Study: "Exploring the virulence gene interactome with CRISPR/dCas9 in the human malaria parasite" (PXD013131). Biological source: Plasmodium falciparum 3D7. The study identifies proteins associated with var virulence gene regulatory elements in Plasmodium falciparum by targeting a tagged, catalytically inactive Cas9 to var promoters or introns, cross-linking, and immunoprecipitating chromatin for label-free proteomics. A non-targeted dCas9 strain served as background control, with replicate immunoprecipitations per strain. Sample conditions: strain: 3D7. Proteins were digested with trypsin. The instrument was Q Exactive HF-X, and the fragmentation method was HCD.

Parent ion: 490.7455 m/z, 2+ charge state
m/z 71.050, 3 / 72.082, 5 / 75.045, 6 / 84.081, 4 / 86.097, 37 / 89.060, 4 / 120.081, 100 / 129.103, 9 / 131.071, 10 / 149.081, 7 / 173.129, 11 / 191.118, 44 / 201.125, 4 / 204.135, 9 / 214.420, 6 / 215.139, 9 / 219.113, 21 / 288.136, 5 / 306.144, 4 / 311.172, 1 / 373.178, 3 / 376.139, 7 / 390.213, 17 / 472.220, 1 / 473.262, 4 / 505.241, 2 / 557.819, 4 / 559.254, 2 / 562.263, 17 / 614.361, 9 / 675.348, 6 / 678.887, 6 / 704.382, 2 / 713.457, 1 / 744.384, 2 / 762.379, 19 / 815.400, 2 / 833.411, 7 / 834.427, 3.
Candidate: FASLGDWGK
Match confidence: confident
Runners-up: none
PTMs: none
Chemical formula: C46H65N11O13
Monoisotopic mass: 979.4763 Da
Error: +0.1 ppm
Explained intensity: 78%
Protein: Glideosome-associated protein 50 (GAP50, Q8I2X3)
Residues: 29-37
Protein's organism: Plasmodium falciparum
Residues whose order the peaks leave open: G8-K9
Peaks accounted for:
immonium K-17	84.081
immonium L/I	86.097
immonium F	120.081
y1-18	129.103
internal-SL-28	173.129
a2	191.118
internal-SL	201.125
y2	204.135
b2	219.113
b3-18	288.136
b3	306.144
y7-17^2	373.178
y3	390.213
internal-LGDW	472.220
y4	505.241
y5	562.263
y6	675.348
y7	762.379
y8-18	815.400
y8	833.411